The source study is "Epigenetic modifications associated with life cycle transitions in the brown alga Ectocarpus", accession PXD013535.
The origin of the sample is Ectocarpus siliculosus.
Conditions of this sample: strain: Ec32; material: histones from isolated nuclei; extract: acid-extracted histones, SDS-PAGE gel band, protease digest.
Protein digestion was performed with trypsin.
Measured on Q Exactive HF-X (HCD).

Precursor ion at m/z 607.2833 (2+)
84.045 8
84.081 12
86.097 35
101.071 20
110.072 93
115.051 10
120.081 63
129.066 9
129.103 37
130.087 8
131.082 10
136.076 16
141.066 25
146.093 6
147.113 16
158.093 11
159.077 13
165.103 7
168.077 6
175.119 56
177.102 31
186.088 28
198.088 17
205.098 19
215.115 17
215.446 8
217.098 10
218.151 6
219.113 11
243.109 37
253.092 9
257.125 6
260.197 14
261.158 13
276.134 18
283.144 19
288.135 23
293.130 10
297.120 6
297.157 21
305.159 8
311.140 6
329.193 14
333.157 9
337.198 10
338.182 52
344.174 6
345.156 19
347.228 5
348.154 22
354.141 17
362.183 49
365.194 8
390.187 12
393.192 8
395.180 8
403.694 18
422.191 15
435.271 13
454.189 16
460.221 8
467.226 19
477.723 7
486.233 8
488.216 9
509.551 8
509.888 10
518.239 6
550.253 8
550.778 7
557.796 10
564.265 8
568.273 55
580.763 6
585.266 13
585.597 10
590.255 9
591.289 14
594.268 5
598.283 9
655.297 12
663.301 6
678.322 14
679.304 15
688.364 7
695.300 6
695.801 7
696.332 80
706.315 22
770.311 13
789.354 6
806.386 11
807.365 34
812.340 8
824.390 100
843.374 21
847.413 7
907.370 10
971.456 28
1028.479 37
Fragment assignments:
175.119,y1
338.182,y2
467.226,y3
568.273,y4
696.332,y5
824.390,y6
971.456,y7
486.233,y7^2
1028.479,y8
115.051,b2
186.088,b3
243.109,b4
518.239,b6
678.322,y5-H2O
679.304,y5-NH3
806.386,y6-H2O
807.365,y6-NH3
403.694,y6-H2O^2
477.723,y7-NH3^2
168.077,b3-H2O
158.093,a3
215.115,a4
598.283,precursor-H2O^2
129.066,internal GA
177.102,internal GF-CO
205.098,internal GF
257.125,internal QQ
276.134,internal FQ
333.157,internal GFQ
84.045,Imm-E-H2O
101.071,Imm-Q
120.081,Imm-F
136.076,Imm-Y
Putative peptide: GGAGFQQTEYR (confident)
PTMs: none
Formula: C52H76N16O18
Precursor mass error: -0.2 ppm
Matched intensity: 48%
Bond coverage: 9 of 10
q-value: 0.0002
Source protein: RRM domain-containing protein (Esi_0000_0324, D8LB97)
Taxon: Ectocarpus siliculosus
Neutral mass: 1212.552 Da